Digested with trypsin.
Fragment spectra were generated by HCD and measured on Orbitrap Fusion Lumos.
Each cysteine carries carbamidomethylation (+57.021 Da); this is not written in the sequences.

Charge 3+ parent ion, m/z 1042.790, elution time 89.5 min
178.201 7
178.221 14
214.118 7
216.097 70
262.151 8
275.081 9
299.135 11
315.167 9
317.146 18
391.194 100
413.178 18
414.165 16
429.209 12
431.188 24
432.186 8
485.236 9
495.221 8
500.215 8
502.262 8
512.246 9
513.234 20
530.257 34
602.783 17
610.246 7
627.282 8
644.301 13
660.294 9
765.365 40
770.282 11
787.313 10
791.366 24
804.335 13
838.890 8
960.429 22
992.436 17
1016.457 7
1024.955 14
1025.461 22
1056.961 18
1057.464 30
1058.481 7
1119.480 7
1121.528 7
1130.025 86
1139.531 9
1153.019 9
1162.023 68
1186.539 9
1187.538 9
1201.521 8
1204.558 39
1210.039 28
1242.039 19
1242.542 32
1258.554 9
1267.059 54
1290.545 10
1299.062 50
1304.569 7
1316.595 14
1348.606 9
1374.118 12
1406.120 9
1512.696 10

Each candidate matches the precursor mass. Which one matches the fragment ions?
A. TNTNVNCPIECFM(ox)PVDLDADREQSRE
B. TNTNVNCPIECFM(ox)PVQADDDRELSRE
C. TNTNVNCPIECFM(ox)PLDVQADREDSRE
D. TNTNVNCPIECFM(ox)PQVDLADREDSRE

C fits best. How many b and y ions does each candidate match? 16 for A, 15 for B, 19 for C and 16 for D.

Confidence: almost certain
What each peak is: 214.118 is int(NV); 216.097 is b2; 275.081 is int(NC); 299.135 is b3-18; 315.167 is int(TNV); 317.146 is b3; 391.194 is y3; 413.178 is b4-18; 414.165 is b4-17; 429.209 is int(NTNV); 431.188 is b4; 500.215 is int(CPIE); 502.262 is a5; 512.246 is b5-18; 513.234 is b5-17; 530.257 is b5; 602.783 is y10^2; 644.301 is b6; 660.294 is y11^2; 765.365 is y13^2; 787.313 is b7-17; 791.366 is y6; 804.335 is b7; 838.890 is y14^2; 960.429 is y16-64^2; 992.436 is y16^2; 1024.955 is y17-64^2; 1025.461 is y17-64^2+i; 1056.961 is y17^2; 1057.464 is y17^2+i; 1130.025 is y19-64^2; 1153.019 is y19-18^2; 1162.023 is y19^2; 1186.539 is y10-18; 1187.538 is y10-17; 1204.558 is y10; 1210.039 is y20-64^2; 1242.039 is y20^2; 1242.542 is y20^2+i; 1267.059 is y21-64^2; 1290.545 is y21-17^2; 1299.062 is y21^2; 1316.595 is y22-64^2; 1348.606 is y22^2; 1512.696 is y13-17